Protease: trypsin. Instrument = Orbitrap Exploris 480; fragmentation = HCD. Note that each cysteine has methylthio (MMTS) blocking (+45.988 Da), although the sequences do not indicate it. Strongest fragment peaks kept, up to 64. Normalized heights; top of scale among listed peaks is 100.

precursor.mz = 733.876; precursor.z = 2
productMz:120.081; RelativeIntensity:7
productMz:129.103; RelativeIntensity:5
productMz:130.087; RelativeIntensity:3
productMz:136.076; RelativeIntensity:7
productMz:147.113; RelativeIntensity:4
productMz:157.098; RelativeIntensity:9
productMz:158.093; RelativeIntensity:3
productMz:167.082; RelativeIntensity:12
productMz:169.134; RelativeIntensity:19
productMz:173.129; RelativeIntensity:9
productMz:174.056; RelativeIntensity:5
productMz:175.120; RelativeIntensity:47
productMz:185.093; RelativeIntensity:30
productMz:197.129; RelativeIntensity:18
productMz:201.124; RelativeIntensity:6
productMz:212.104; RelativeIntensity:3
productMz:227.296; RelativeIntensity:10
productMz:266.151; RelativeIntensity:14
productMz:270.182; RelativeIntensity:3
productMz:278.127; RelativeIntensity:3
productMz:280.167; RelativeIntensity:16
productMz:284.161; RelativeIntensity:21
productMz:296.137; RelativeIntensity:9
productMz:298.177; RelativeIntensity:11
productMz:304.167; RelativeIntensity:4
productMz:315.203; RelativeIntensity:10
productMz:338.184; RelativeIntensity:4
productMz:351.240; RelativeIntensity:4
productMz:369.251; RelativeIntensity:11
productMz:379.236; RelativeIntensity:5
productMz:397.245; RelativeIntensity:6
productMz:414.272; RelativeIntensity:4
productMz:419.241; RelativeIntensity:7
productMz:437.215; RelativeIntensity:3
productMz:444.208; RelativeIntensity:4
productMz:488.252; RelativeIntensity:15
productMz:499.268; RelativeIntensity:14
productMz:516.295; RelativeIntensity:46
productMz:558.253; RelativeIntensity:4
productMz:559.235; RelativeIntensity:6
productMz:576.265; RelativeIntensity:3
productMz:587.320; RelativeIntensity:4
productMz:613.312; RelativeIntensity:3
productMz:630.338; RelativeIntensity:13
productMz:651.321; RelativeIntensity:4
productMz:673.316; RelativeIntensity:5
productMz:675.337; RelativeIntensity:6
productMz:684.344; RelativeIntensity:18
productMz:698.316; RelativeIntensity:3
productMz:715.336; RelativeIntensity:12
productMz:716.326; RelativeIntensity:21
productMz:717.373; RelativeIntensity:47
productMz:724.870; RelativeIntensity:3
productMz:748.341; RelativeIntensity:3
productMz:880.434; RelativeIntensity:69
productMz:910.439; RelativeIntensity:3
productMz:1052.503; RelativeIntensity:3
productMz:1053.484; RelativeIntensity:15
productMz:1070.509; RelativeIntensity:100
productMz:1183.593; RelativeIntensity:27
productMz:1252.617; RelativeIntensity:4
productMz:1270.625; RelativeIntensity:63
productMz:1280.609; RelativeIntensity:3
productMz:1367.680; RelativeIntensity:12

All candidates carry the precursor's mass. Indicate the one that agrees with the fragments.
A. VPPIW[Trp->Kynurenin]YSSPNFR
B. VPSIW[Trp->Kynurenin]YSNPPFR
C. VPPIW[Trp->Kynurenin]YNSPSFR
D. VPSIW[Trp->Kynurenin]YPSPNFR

The answer is VPSIW[Trp->Kynurenin]YSNPPFR, option B. b and y ions that find a matching peak: 5 for A, 15 for B, 5 for C and 12 for D.

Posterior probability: 0.90
What each peak is:
120.081: imm(F)
136.076: imm(Y)
157.098: PS-CO internal
158.093: y1-NH3
167.082: PS-H2O internal
169.134: a2
173.129: SI-CO internal
175.120: y1
185.093: PS internal
197.129: b2
201.124: SI internal
212.104: NP internal
266.151: b3-H2O
280.167: PSI-H2O internal
284.161: b3
298.177: PSI internal
304.167: IW[Trp->Kynurenin] internal
369.251: a4
379.236: b4-H2O
397.245: b4
419.241: y3
488.252: PSIW[Trp->Kynurenin] internal
499.268: y4-NH3
516.295: y4
587.320: b5
613.312: y5-NH3
630.338: y5
675.337: y11-H2O++
684.344: y11++
717.373: y6
724.870: precursor-H2O++
880.434: y7
1052.503: y8-H2O
1053.484: y8-NH3
1070.509: y8
1183.593: y9
1252.617: y10-H2O
1270.625: y10
1367.680: y11